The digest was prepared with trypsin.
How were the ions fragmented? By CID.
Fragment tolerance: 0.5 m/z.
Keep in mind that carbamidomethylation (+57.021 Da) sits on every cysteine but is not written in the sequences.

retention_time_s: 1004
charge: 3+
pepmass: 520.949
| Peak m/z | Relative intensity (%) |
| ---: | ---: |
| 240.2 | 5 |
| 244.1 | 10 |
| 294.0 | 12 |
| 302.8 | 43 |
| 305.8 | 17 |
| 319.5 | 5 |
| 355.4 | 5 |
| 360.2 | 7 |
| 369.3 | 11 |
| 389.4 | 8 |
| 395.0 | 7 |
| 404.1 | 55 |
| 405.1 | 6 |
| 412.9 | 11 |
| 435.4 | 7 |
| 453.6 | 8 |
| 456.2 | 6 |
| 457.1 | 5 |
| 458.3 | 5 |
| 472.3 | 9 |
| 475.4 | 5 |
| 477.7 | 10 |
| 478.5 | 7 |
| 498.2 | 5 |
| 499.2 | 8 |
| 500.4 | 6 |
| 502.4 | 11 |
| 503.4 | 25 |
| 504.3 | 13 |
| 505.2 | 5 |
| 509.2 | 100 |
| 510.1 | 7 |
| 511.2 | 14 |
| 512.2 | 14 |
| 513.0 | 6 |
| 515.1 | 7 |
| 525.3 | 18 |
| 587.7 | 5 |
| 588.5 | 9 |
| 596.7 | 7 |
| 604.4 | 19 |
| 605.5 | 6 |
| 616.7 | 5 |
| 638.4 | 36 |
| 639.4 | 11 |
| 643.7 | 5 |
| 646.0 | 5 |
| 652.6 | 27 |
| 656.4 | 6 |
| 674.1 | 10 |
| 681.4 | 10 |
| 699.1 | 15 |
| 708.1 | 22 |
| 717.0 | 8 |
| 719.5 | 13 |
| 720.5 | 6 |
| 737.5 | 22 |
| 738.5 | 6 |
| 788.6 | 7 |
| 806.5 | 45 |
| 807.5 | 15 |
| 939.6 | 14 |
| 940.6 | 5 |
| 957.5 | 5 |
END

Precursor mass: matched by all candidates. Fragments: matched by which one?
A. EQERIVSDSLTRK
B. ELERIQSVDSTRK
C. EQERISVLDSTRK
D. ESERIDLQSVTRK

A fits best. Count of matched b and y ions: 13 for A, 4 for B, 11 for C and 6 for D.

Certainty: very high
Ions assigned:
mz,ion
240.2,b2-H2O
302.8,y8+++ or y5++
360.2,y6++
369.3,b6-H2O++ or b3-H2O
404.1,y3 or y7++
412.9,b7-H2O++
453.6,y8++
525.3,b4-H2O
604.4,y5
605.5,y5 isotope
638.4,b5-H2O
639.4,b5-H2O isotope
652.6,y11++
656.4,b5
699.1,b12-H2O++
719.5,y6
720.5,y6 isotope
737.5,b6-H2O
738.5,b6-H2O isotope
806.5,y7
807.5,y7 isotope
939.6,b8-H2O
940.6,b8-H2O isotope
957.5,b8